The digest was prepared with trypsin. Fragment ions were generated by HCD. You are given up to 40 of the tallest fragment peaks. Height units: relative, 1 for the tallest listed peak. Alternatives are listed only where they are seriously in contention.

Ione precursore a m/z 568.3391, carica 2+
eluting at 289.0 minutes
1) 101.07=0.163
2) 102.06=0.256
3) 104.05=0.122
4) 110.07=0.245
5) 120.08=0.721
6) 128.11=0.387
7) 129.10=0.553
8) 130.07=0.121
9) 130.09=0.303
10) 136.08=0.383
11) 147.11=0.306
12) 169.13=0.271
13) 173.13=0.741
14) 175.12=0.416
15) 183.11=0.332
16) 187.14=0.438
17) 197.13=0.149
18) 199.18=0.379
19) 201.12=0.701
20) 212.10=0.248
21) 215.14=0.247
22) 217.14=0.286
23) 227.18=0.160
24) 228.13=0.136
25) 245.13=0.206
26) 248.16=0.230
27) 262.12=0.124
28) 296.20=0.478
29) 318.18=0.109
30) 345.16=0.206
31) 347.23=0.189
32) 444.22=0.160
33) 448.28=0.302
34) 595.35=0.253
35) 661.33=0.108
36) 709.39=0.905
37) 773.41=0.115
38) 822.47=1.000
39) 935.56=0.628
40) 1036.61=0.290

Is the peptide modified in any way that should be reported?
No, nothing to report.

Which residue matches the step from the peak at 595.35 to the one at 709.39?
The spacing of 114.04 matches asparagine (N), whose residue mass is 114.04.

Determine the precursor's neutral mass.
In daltons, 1134.664, from (m/z − 1.00728) × 2.

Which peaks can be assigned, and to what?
{"120.08": "imm(F)", "129.10": "y1-H2O+", "130.09": "y1-NH3+", "147.11": "y1+", "173.13": "a2+", "183.11": "b2-H2O+", "187.14": "internal TI-CO", "197.13": "internal TI-H2O", "199.18": "internal II-CO", "201.12": "b2+", "215.14": "internal TI", "227.18": "internal II", "228.13": "internal IN", "248.16": "y2+", "262.12": "internal NF", "296.20": "b3-H2O+", "347.23": "y3+", "448.28": "y4+", "595.35": "y5+", "709.39": "y6+", "822.47": "y7+", "935.56": "y8+", "1036.61": "y9+"}

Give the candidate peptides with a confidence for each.
VTIINFTVTK, firm, 99%

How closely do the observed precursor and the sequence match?
Compared with the calculated m/z (568.3397), the error amounts to -1.1 ppm.

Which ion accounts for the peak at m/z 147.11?
mz=147.11; ion=y1+; description=the last residue (K), charge 1+